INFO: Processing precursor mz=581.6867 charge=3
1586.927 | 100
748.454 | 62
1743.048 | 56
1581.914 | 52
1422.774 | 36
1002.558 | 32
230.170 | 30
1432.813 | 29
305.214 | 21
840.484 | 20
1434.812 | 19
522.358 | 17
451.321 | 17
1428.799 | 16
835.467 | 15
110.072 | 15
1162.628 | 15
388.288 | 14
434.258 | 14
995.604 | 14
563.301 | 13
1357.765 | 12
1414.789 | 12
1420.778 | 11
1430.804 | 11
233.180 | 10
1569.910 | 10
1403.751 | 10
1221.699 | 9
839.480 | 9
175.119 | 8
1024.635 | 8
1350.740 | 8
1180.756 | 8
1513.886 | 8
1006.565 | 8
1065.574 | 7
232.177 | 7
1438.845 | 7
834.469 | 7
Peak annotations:
m/z 305.214: intact tag
m/z 434.258: b1
m/z 451.321: y1
m/z 522.358: y2
m/z 563.301: b2
m/z 748.454: y4
m/z 995.604: b3
m/z 1180.756: y5
m/z 1221.699: b5
m/z 1743.048: precursor
Interpretation: (tmtpro)-EEK(tmtpro)PEAK(tmtpro), very strong
Modified residues: a TMTpro tag on the N-terminus, a TMTpro tag on K3 and a TMTpro tag on K7; Chemical formula: C59[13C]21H134N12[15N]6O23; Mass error: -0.8 ppm; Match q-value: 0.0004; Observed mass: 1742.038 Da; Order not shown by the fragments: P4-E5

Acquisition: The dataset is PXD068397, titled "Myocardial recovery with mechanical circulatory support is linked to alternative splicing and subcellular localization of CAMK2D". Sample origin: Homo sapiens. enzyme=trypsin. Data acquired on Q Exactive HF-X. Fragments with a clear isotope pattern were recalculated as singly charged ions.